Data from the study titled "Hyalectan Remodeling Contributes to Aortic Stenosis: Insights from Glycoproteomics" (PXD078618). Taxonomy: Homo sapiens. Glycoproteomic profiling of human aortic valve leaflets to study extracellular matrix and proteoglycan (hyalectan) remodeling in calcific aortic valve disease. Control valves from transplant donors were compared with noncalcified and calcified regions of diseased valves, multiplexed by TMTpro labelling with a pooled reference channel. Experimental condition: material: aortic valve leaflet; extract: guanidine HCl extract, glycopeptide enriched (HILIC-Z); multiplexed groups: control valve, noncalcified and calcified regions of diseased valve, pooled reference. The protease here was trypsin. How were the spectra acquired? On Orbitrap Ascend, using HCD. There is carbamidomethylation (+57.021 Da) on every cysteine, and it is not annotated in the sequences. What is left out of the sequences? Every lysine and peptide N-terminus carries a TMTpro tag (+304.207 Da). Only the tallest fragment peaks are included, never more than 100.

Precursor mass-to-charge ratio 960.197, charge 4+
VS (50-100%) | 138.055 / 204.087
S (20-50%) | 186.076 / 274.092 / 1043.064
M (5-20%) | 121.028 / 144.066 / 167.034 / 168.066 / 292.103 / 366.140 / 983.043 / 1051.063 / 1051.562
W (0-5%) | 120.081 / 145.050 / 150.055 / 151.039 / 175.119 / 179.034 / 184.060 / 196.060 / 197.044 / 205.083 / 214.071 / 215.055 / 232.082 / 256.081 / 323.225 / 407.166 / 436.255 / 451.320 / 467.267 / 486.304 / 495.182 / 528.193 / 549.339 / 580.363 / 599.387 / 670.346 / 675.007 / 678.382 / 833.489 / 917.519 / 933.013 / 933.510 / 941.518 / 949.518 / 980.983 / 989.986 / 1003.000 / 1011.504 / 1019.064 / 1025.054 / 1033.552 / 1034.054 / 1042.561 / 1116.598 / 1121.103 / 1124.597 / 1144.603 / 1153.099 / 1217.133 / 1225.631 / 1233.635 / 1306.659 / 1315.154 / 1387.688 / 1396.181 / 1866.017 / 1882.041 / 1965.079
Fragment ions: 120.081 immonium F, 138.055 ox HexNAc fragment, 144.066 ox HexNAc fragment, 168.066 ox HexNAc-2H2O, 175.119 y1, 186.076 ox HexNAc-H2O, 204.087 ox HexNAc, 274.092 ox NeuAc-H2O, 292.103 ox NeuAc, 366.140 ox HexHexNAc, 436.255 b1, 486.304 y4, 528.193 ox Hex2HexNAc, 549.339 b2, 599.387 y5, 678.382 b3, 833.489 y7, 941.518 Y0++, 1043.064 Y1++, 1144.603 Y2++, 1225.631 Y3++, 1306.659 Y4++, 1387.688 Y5++, 1882.041 Y0
Candidate: MIEN(+1954.70)GSLSFLPTLR via the M+1 peak
How sure: 0.90
Elemental formula: C153[13C]7H263N25[15N]2O77S; Calculated monoisotopic mass: 3835.7390 Da; Share of listed intensity explained: 75%; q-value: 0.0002; From protein: Biglycan (BGN, P21810); Species: Homo sapiens; Neutral mass: 3836.759 Da (M+1 peak); Order not shown by the fragments: N4-L7, S8-F9, P11-L13